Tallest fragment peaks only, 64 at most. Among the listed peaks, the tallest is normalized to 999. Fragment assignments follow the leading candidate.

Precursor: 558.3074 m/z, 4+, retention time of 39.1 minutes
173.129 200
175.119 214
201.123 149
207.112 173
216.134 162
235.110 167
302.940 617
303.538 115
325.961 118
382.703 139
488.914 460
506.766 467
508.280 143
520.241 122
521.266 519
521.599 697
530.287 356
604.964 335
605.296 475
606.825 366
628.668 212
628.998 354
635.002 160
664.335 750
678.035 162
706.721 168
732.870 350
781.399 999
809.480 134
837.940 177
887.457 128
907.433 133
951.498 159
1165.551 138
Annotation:
ion	m/z
a2	173.129
y1	175.119
b2	201.123
internal SK	216.134
y13^3+	488.914
y9^2+	506.766
y18^4+	508.280
y14^3+	521.266
y14^3+ isotope	521.599
y11^2+	606.825
y12^2+	664.335
y13^2+	732.870
y14^2+	781.399
y15^2+	837.940
y17^2+	951.498
Shortlist:
  LSKQVLPHDSLPANSQPSRR, 99%
Calculated monoisotopic mass: 2229.1978 Da | Share of listed intensity explained: 58% | Bond coverage: 9 of 19 | Protein match: Histone acetyltransferase KAT6A (KAT6A, Q92794) | Protein positions: 846-865 | Neutral mass: 2229.200 Da

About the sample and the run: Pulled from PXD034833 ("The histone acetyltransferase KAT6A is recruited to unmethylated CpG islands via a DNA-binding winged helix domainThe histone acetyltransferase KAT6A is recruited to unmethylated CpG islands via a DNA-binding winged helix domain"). The sample material stems from Homo sapiens. The protease here was trypsin. Fragment spectra were generated by HCD and measured on Q Exactive HF.